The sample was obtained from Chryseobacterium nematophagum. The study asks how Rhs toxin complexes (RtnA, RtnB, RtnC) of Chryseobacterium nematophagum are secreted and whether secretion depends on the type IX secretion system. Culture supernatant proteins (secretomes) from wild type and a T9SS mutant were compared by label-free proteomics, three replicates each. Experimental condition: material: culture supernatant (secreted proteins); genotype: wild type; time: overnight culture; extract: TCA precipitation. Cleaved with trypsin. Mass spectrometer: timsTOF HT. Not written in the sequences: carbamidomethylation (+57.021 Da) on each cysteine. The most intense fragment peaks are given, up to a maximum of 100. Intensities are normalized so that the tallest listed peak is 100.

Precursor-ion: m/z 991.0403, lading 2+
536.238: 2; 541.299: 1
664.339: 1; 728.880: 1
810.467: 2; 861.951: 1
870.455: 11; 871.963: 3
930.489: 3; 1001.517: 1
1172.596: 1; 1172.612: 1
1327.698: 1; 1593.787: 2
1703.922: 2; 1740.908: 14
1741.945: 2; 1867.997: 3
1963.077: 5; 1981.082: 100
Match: IKPSVEGVGIHSIKEEMK
Certainty: confident
Formula: C87H149N23O27S
Precursor error: -2.7 ppm
Matched intensity: 80%
Cleavages seen: 9 of 17
Order not shown by the fragments: P3-V5, G7-V8, G9-I10, H11-I13, M17-K18
Marked peaks:
* 536.238 = y4
* 664.339 = y5
* 728.880 = y13^2+
* 810.467 = b8
* 861.951 = y16-17^2+
* 870.455 = y16^2+
* 1001.517 = y8
* 1327.698 = y12
* 1703.922 = b16
* 1867.997 = y17
* 1981.082 = precursor